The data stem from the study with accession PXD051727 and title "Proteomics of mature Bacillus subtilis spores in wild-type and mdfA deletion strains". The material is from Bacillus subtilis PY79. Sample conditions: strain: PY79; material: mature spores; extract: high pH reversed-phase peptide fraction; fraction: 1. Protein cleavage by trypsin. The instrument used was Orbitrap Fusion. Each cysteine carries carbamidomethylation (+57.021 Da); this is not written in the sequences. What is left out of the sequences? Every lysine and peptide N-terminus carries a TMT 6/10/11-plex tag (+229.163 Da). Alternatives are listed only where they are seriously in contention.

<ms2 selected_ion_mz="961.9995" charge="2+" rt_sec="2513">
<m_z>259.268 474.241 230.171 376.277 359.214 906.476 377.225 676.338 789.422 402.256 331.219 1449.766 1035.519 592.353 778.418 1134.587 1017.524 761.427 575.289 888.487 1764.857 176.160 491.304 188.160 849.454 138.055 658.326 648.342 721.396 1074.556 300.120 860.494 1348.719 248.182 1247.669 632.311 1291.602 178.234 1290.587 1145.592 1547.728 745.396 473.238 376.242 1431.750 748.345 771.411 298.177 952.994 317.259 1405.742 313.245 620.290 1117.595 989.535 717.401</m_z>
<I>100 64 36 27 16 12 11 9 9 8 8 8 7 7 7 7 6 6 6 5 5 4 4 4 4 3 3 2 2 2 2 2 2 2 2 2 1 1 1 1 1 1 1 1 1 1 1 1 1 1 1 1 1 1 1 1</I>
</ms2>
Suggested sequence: EN(deam)TTIVEGAGETDK
P(correct): 0.99
Other candidates: none found
Modifications: deamidation on N2
Chemical formula: C75[13C]8H137N17[15N]2O32
Bond coverage: 13 of 13
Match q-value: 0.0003
Protein match: Chaperonin GroEL (groEL, P28598)
Position in protein: 326-339
Precursor neutral mass: 1921.984 Da
Order taken from the database: none
Matched peaks: b(2) = 474.241 | cleaved tag = 230.171 | y(1) = 376.277 | b(1) = 359.214 | y(7) = 906.476 | b(4) = 676.338 | b(5) = 789.422 | a(1) = 331.219 | y(12) = 1449.766 | y(8) = 1035.519 | y(3) = 592.353 | y(5) = 778.418 | y(9) = 1134.587 | b(7) = 1017.524 | a(5) = 761.427 | b(3) = 575.289 | b(6) = 888.487 | y(2) = 491.304 | y(6) = 849.454 | b(4)-H2O = 658.326 | a(4) = 648.342 | y(4) = 721.396 | b(8) = 1074.556 | a(6) = 860.494 | y(11) = 1348.719 | y(10) = 1247.669 | b(9) = 1145.592 | b(13) = 1547.728 | y(12)-H2O = 1431.750 | b(5)-H2O = 771.411 | prec-H2O 2+ = 952.994 | a(9) = 1117.595 | a(7) = 989.535